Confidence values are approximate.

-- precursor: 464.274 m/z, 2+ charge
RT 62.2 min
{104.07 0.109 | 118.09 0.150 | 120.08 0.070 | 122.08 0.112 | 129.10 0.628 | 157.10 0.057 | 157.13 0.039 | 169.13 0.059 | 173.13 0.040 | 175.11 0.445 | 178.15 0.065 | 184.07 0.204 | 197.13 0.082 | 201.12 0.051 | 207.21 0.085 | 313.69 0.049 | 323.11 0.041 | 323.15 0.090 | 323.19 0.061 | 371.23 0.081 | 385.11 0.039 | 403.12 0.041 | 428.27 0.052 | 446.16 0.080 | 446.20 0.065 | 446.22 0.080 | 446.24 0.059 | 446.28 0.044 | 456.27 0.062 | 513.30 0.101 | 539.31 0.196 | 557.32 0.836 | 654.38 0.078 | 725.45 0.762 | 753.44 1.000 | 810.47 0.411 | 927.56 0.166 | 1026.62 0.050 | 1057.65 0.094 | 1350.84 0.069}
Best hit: RLWTPVGV
Estimated confidence: 99%
Molecular formula: C44H70N12O10; Calculated monoisotopic mass: 926.5338 Da; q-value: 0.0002; Residues the ladder does not order: R1-W3
Ion assignments: 118.09 y_1, 157.10 y_2-H2O, 169.13 int. PV-CO, 175.11 y_2, 197.13 int. PV, 371.23 y_4, 456.27 b_3, 539.31 b_4-H2O, 557.32 b_4, 654.38 b_5, 725.45 a_6, 753.44 b_6, 810.47 b_7

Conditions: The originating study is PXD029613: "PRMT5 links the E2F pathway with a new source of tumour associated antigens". Sample: Homo sapiens. Immunopeptidomics of HLA class I peptides from HCT116 colon cancer cells treated with the PRMT5 inhibitor T1-44 or DMSO vehicle. The aim is to find retained-intron-derived peptides presented on MHC class I after PRMT5 inhibition. Experimental condition: strain: HCT116; material: colon cancer cells. Enzyme field: none; sample not digested. Mass spectrometer: Orbitrap Fusion Lumos.